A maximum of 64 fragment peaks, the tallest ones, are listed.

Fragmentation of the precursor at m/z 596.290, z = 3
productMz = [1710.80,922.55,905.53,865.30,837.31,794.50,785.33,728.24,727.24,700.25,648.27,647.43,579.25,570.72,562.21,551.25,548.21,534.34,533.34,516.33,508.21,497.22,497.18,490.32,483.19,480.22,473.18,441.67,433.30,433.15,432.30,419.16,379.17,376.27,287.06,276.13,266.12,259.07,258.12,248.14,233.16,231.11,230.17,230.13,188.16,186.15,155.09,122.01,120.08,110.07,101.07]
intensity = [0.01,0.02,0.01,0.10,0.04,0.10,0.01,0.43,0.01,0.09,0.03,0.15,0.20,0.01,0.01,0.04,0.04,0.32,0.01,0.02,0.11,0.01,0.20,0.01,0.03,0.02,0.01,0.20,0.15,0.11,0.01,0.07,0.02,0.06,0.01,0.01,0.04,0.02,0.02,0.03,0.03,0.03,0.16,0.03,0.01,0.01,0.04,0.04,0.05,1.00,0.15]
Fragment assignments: y1 (376.27), y2 (433.30), y3 (534.34), y4 (647.43), y5 (794.50), y6 (922.55), b1 (379.17), b2 (508.21), b3 (579.25), b4 (728.24), b5 (865.30), b5++ (433.15), b6++ (497.18), b7++ (570.72), y3-H2O (516.33), y6-NH3 (905.53), b7-NH3++ (562.21), a2 (480.22), a3 (551.25), a4 (700.25), a5 (837.31), internal-QF-CO (248.14), internal-C(mmts)H-CO (259.07), internal-HQ (266.12), internal-QF (276.13), internal-C(mmts)H (287.06), Imm-Q (101.07), Imm-H (110.07), Imm-F (120.08), whole tag (230.17)
Peptide: (tmt)-C(mmts)EAC(mmts)HQFITGK(tmt) [99%]
Molecular formula: C70[13C]8H125N17[15N]2O20S4; Matched intensity: 85%; Bond coverage: 10 of 10; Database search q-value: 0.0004; Protein match: Actin binding LIM protein 1 (ABLIM1, G1U0Q0); Protein positions: 285-295; Species: Oryctolagus cuniculus; Precursor neutral mass: 1785.848 Da; Residues the ladder does not order: none

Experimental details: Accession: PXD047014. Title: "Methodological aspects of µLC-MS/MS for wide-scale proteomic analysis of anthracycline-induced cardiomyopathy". The sample comes from Oryctolagus cuniculus. Experimental condition: strain: New Zealand White; material: left ventricular myocardium; tmt channels: daunorubicin-treated and saline control, 3 animals each. Cleavage enzyme: trypsin. The spectra come from Q Exactive, and fragmentation was by HCD.